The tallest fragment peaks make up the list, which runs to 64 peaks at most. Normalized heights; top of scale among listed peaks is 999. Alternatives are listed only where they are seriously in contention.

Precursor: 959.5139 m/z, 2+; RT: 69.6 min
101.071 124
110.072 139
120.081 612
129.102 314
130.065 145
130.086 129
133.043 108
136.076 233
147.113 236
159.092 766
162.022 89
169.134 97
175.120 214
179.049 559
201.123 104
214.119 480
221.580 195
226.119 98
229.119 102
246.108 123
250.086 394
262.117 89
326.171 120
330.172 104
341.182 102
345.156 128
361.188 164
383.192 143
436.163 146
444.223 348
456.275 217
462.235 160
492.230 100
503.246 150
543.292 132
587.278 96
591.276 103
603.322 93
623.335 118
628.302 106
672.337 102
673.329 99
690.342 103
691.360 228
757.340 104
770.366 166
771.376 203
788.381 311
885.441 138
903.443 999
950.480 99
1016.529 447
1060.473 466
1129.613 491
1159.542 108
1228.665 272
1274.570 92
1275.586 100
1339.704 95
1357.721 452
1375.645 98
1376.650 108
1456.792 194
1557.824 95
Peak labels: 147.113 -> y1, 492.230 -> y4, 691.360 -> y6, 903.443 -> y8, 1016.529 -> y9, 1129.613 -> y10, 1357.721 -> y12, 1456.792 -> y13, 1557.824 -> y14, 214.119 -> b2, 361.188 -> b3, 462.235 -> b4, 690.342 -> b6, 129.102 -> y1-H2O, 130.086 -> y1-NH3, 788.381 -> y7-H2O, 1339.704 -> y12-H2O, 444.223 -> b4-H2O, 543.292 -> b5-H2O, 672.337 -> b6-H2O, 201.123 -> internal TV, 229.119 -> internal VE, 262.117 -> internal NF, 326.171 -> internal LPD, 341.182 -> internal PDK, 120.081 -> immonium F
Peptide: VNFTVEVLLPDKASEEK
Match confidence: 0.99
Mods: none
Elemental formula: C86H140N20O29
Bonds covered: 11 of 16
Organism: Homo sapiens
Observed mass: 1917.013 Da

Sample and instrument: Taxon: Homo sapiens. Recorded for this sample: material: liver tissue; method: LC-MS/MS, Q Exactive HF. Enzyme: trypsin. Fragmentation = HCD.